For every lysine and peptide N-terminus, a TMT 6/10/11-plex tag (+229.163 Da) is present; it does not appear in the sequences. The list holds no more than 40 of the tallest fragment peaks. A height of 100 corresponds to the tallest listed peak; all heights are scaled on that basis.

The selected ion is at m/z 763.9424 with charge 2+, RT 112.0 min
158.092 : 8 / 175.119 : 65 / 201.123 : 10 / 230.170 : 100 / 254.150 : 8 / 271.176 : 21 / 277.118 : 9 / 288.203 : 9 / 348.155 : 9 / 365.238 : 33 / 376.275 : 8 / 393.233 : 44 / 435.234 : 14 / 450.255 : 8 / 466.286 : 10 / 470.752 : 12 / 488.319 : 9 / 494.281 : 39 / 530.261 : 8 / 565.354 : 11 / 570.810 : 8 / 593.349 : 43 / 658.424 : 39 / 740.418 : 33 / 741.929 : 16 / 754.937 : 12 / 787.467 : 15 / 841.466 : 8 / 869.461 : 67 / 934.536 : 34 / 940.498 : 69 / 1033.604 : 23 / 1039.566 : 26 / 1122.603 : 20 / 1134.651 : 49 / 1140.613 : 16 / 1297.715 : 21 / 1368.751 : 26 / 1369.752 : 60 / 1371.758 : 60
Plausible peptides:
1. YTVFEAVTVLR (confident)
Formula: C69[13C]4H116N15[15N]O19
Calculated mass: 1525.8707 Da
Share of listed intensity explained: 77%
Bond coverage: 10 of 10
Protein match: AT14148p (Sccpdh1, Q9VN86)
Organism: Drosophila melanogaster
Precursor neutral mass: 1525.870 Da
Residues the ladder does not order: none
Peak annotations:
158.092 : 8 = y1-NH3 / 175.119 : 65 = y1 / 201.123 : 10 = int. TV / 230.170 : 100 = cleaved tag / 254.150 : 8 = ? / 271.176 : 21 = y2-NH3 / 277.118 : 9 = int. FE / 288.203 : 9 = y2 / 348.155 : 9 = int. FEA / 365.238 : 33 = a1 / 376.275 : 8 = ? / 393.233 : 44 = b1 / 435.234 : 14 = ? / 450.255 : 8 = ? / 466.286 : 10 = a2 / 470.752 : 12 = ? / 488.319 : 9 = y4 / 494.281 : 39 = b2 / 530.261 : 8 = ? / 565.354 : 11 = a3 / 570.810 : 8 = ? / 593.349 : 43 = b3 / 658.424 : 39 = y6 / 740.418 : 33 = b4 / 741.929 : 16 = ? / 754.937 : 12 = p-H2O++ / 787.467 : 15 = y7 / 841.466 : 8 = a5 / 869.461 : 67 = b5 / 934.536 : 34 = y8 / 940.498 : 69 = b6 / 1033.604 : 23 = y9 / 1039.566 : 26 = b7 / 1122.603 : 20 = b8-H2O / 1134.651 : 49 = y10 / 1140.613 : 16 = b8 / 1297.715 : 21 = ? / 1368.751 : 26 = ? / 1369.752 : 60 = ? / 1371.758 : 60 = ?

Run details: The analysed material came from Drosophila melanogaster. The study asks how the skeletal muscle proteome of Drosophila changes with age, as part of work on the ubiquitin-conjugating enzyme UBE2D/eff in proteostasis. Thoraces from young (1-week) and old (8-week) male w1118 flies (5 biological replicates each) were TMT-labelled, pooled and fractionated, so every run holds all samples. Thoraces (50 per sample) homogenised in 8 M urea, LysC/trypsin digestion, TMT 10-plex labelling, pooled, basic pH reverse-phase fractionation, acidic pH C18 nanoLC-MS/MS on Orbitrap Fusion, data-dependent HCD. Recorded for this sample: run type: fraction series; strain: w1118; material: thorax (skeletal muscle), male; mixed conditions: age 1 week and 8 weeks; fraction: 9. Protein digestion was performed with trypsin. Acquisition: HCD on Orbitrap Fusion.